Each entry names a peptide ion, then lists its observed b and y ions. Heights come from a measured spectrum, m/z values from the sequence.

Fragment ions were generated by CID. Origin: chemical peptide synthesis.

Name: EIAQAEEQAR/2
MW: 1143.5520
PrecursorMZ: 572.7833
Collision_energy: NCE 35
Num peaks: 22
175.119 4 y1
243.134 7 b2
246.156 10 y2
314.171 4 b3
316.654 1 y5++
352.172 1 y6++
374.215 16 y3
416.201 15 y7++
442.230 7 b4
451.720 37 y8++
503.257 40 y4
508.262 1 y9++
513.267 8 b5
632.300 55 y5
642.309 5 b6
703.337 100 y6
771.352 3 b7
831.396 18 y7
899.411 3 b8
902.433 29 y8
970.448 4 b9
1015.517 1 y9

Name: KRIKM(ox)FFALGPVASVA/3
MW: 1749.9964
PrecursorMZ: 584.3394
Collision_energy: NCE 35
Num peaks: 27
189.123 2 y2
263.695 1 b4++
276.155 2 y3
337.213 1 b5++
347.193 2 y4
398.287 1 b3
446.261 1 y5
484.281 1 b7++
519.799 2 b8++
526.382 1 b4
543.314 5 y6
576.342 3 b9++
600.335 1 y7
604.852 2 b10++
653.379 1 b11++
673.418 1 b5
677.365 1 y13++
702.913 22 b12++
713.419 1 y8
738.431 37 b13++
781.947 100 b14++
811.958 1 y15++
831.482 34 b15++
931.525 1 y10
967.555 1 b7
1038.592 1 b8
1078.593 1 y11

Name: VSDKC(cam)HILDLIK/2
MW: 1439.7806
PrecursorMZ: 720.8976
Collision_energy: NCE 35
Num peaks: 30
260.197 13 y2
302.135 2 b3
364.163 1 b6++
373.281 53 y3
420.705 4 b7++
426.271 3 y7++
430.230 9 b4
477.247 6 b8++
488.308 35 y4
506.286 12 y8++
534.761 47 b9++
570.334 65 y9++
590.260 33 b5
591.303 76 b10++
601.392 51 y5
627.847 63 y10++
647.845 77 b11++
671.363 72 y11++
714.476 20 y6
727.319 8 b6
840.403 40 b7
851.535 76 y7
953.487 40 b8
1011.566 100 y8
1068.514 95 b9
1139.661 6 y9
1181.598 40 b10
1254.688 5 y10
1294.682 57 b11
1341.719 1 y11

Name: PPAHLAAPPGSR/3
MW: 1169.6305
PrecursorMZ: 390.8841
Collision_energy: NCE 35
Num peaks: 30
175.119 1 y1
195.113 1 b2
202.108 1 b4++
208.616 3 y4++
257.143 100 y5++
258.650 20 b5++
262.151 1 y2
266.150 1 b3
292.661 11 y6++
294.169 54 b6++
319.172 2 y3
328.180 1 y7++
329.687 75 b7++
378.214 23 b8++
384.722 7 y8++
403.209 15 b4
416.225 39 y4
453.251 1 y9++
455.251 1 b10++
488.770 1 y10++
498.767 1 b11++
513.278 49 y5
516.293 4 b5
537.296 10 y11++
584.315 19 y6
587.330 8 b6
655.352 5 y7
658.367 43 b7
755.420 1 b8
768.436 1 y8

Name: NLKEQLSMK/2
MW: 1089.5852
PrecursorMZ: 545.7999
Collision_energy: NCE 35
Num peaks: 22
228.134 11 b2
239.638 1 y4++
243.140 2 b4++
278.153 8 y2
307.169 1 b5++
356.229 3 b3
365.185 18 y3
368.189 3 y6++
407.227 2 b7++
432.236 86 y7++
472.747 2 b8++
478.269 23 y4
485.272 15 b4
488.778 43 y8++
606.328 22 y5
613.330 5 b5
726.414 53 b6
735.371 100 y6
813.446 9 b7
863.466 90 y7
944.487 17 b8
976.550 3 y8

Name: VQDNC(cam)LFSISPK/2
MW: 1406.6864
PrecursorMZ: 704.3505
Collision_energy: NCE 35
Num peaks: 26
228.134 9 b2
244.166 11 y2
331.198 52 y3
339.695 1 y6++
343.161 4 b3
396.237 1 y7++
444.282 6 y4
457.204 4 b4
476.252 1 y8++
531.314 44 y5
533.273 1 y9++
590.787 1 y10++
617.235 4 b5
654.816 27 y11++
678.382 26 y6
730.319 5 b6
791.466 14 y7
877.387 9 b7
951.497 11 y8
964.419 1 b8
1065.540 18 y9
1077.503 25 b9
1164.535 8 b10
1180.567 100 y10
1261.588 1 b11
1308.625 1 y11

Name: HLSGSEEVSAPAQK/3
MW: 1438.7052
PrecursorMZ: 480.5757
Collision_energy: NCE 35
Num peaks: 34
147.113 1 y1
222.134 3 y4++
251.150 1 b2
257.653 1 y5++
275.171 1 y2
301.169 7 y6++
306.143 1 b6++
338.182 1 b3
346.208 1 y3
350.703 15 y7++
370.664 17 b7++
395.204 1 b4
415.224 4 y8++
420.198 100 b8++
443.261 47 y4
463.714 31 b9++
482.236 1 b5
499.233 10 b10++
514.298 29 y5
523.262 1 y10++
551.772 1 y11++
583.278 2 b12++
595.288 1 y12++
601.330 90 y6
611.278 8 b6
647.307 12 b13++
700.399 7 y7
740.321 50 b7
829.441 1 y8
839.389 6 b8
926.421 1 b9
997.458 2 b10
1102.537 1 y11
1165.548 1 b12

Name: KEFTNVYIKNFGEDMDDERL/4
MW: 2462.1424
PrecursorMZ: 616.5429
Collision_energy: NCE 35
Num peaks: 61
203.110 1 b3++
209.126 1 y3++
258.145 1 b2
266.640 1 y4++
288.203 2 y2
310.656 1 b5++
324.153 3 y5++
360.190 4 b6++
375.210 1 b9+++
389.674 11 y6++
405.213 1 b3
413.224 1 b10+++
417.246 9 y3
441.721 6 b7++
447.187 11 y7++
462.247 1 b11+++
481.254 1 b12+++
490.217 2 y12+++
498.263 7 b8++
506.261 1 b4
511.708 3 y8++
524.268 8 b13+++
527.912 10 y13+++
532.273 23 y4
540.219 3 y9++
562.311 3 b9++
562.611 25 b14+++
582.266 9 y14+++
606.291 16 b15+++
620.304 3 b5
644.633 16 b16+++
647.299 56 y5
653.304 3 y16+++
670.775 2 y11++
682.975 5 b17+++
692.867 4 b11++
719.372 13 b6
721.377 7 b12++
734.822 8 y12++
736.009 3 y18+++
778.023 23 b19+++
778.340 48 y6
779.023 48 y19+++
785.899 31 b13++
791.364 10 y13++
843.412 100 b14++
872.896 16 y14++
882.436 6 b7
893.367 4 y7
908.932 4 b15++
922.430 1 y15++
966.446 1 b16++
979.452 1 y16++
995.520 2 b8
1022.410 1 y8
1023.959 1 b17++
1079.431 1 y9
1088.481 1 b18++
1103.510 2 y18++
1123.615 1 b9
1166.531 1 b19++

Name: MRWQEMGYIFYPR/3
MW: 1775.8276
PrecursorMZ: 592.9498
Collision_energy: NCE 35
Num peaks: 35
175.119 2 y1
218.121 1 y3++
272.172 7 y2
288.149 1 b2
291.655 3 y4++
348.197 15 y5++
366.168 2 b5++
429.729 6 y6++
431.689 6 b6++
435.235 41 y3
458.240 6 y7++
460.199 7 b7++
474.228 4 b3
523.760 9 y8++
541.731 64 b8++
582.303 100 y4
588.281 1 y9++
598.273 4 b9++
602.287 4 b4
652.311 2 y10++
671.807 55 b10++
695.388 33 y5
731.329 6 b5
745.350 6 y11++
753.339 15 b11++
801.865 2 b12++
823.401 3 y12++
858.451 5 y6
862.370 4 b6
915.472 9 y7
919.391 6 b7
1046.513 2 y8
1082.455 20 b8
1195.539 3 b9
1342.607 1 b10

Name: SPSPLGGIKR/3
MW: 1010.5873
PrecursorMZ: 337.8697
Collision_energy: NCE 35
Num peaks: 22
152.111 1 y2++
175.119 2 y1
185.092 31 b2
237.163 1 y4++
265.674 1 y5++
272.124 2 b3
303.214 2 y2
322.216 7 y6++
370.742 32 y7++
414.259 100 y8++
416.298 1 y3
419.245 2 b9++
462.785 12 y9++
473.319 1 y4
482.261 1 b5
530.341 4 y5
539.282 1 b6
596.304 1 b7
643.425 1 y6
709.388 1 b8
740.478 1 y7
837.483 1 b9

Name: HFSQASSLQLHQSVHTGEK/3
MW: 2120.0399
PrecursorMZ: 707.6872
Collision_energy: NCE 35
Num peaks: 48
250.616 1 b4++
276.155 1 y2
285.135 21 b2
286.135 3 b5++
286.145 3 y5++
333.177 3 y3
372.167 2 b3
373.167 2 b7++
379.196 1 y7++
429.709 2 b8++
434.225 7 y4
443.225 2 y8++
500.225 1 b4
511.754 7 y9++
550.280 2 b10++
568.296 2 y10++
571.262 10 b5
571.283 10 y5
618.810 10 b11++
632.326 5 y11++
658.294 1 b6
670.352 4 y6
682.839 11 b12++
688.868 3 y12++
726.355 1 b13++
732.384 4 y13++
745.326 2 b7
757.384 10 y7
775.889 9 b14++
775.900 9 y14++
811.418 9 y15++
844.419 8 b15++
858.410 4 b8
875.448 9 y16++
885.442 8 y8
894.942 2 b16++
918.964 100 y17++
986.469 4 b9
987.974 9 b18++
992.498 50 y18++
1022.501 9 y9
1099.553 10 b10
1135.585 5 y10
1236.612 2 b11
1263.644 1 y11
1376.728 1 y12
1550.771 1 b14
1550.792 1 y14

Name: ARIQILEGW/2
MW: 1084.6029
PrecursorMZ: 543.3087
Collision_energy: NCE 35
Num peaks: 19
205.097 58 y1
228.146 8 b2
235.148 3 b4++
262.119 60 y2
291.690 1 b5++
341.230 11 b3
348.232 2 b6++
391.161 30 y3
441.264 38 b8++
469.288 24 b4
504.245 44 y4
582.372 52 b5
617.329 16 y5
695.456 68 b6
745.388 6 y6
824.499 100 b7
858.472 16 y7
881.520 68 b8
1014.573 1 y8